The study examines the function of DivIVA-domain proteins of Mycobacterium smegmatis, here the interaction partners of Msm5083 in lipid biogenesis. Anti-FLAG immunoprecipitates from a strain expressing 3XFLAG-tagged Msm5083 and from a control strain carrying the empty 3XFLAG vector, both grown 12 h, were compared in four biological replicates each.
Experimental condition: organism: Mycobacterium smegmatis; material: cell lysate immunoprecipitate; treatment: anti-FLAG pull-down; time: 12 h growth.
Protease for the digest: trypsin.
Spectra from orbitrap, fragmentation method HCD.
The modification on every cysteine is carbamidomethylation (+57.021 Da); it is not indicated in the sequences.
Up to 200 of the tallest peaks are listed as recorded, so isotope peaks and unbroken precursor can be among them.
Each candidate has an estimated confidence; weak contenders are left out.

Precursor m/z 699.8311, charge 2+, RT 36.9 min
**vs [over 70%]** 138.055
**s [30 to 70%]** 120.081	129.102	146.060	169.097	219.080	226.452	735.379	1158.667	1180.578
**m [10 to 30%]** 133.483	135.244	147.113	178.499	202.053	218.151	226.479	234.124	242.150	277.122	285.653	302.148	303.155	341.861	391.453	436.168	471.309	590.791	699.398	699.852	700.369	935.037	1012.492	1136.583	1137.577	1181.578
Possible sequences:
1. AM(ox)PAYNWMTVAK | high
Mods: oxidation on M2; Molecular formula: C63H95N15O17S2; Precursor mass error: +0.3 ppm; Bonds covered: 5 of 11; Precursor neutral mass: 1397.648 Da; Order not fixed by the main ion series: A1-M2, P3-A4, Y5-N6, W7-V10
Peaks accounted for: y1 (147.113); y2 (218.151); y6 (735.379); y8 (1012.492); y10 (1180.578); y10^2 (590.791); b2 (219.080); y1-H2O (129.102); y10 M+1 (1181.578)